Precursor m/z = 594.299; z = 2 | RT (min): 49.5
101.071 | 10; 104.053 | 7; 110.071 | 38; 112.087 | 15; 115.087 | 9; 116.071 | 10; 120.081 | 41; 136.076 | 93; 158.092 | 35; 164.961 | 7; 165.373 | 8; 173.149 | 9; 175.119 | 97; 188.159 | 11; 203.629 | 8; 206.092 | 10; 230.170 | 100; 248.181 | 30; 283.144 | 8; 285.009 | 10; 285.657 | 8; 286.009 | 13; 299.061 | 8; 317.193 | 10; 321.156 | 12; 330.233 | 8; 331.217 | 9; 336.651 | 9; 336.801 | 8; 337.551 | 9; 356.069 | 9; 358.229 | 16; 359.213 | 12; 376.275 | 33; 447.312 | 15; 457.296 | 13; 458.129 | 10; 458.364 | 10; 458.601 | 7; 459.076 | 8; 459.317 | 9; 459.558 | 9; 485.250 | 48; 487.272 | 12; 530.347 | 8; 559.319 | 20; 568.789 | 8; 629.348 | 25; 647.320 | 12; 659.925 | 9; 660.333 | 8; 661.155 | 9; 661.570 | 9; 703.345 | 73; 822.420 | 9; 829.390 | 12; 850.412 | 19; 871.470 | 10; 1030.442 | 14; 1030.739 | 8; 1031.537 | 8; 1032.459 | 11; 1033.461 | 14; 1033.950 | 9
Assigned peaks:
| m/z | ion |
|---|---|
| 175.119 | y1 |
| 485.250 | y3 |
| 829.390 | y6 |
| 359.213 | b1 |
| 487.272 | b2 |
| 703.345 | b4 |
| 850.412 | b5 |
| 158.092 | y1-NH3 |
| 321.156 | y2-NH3 |
| 331.217 | a1 |
| 822.420 | a5 |
| 101.071 | imm(Q) |
| 112.087 | imm(R-NH3) |
| 120.081 | imm(F) |
| 136.076 | imm(Y) |
| 230.170 | tag ion |
Peptide: [TMT6plex]-EQTDFYR (95%)
Order not shown by the fragments: T3-D4

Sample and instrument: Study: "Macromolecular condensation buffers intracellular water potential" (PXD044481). Derived from Mus musculus. Cleaved with trypsin. Instrument: Q Exactive; fragmentation: HCD.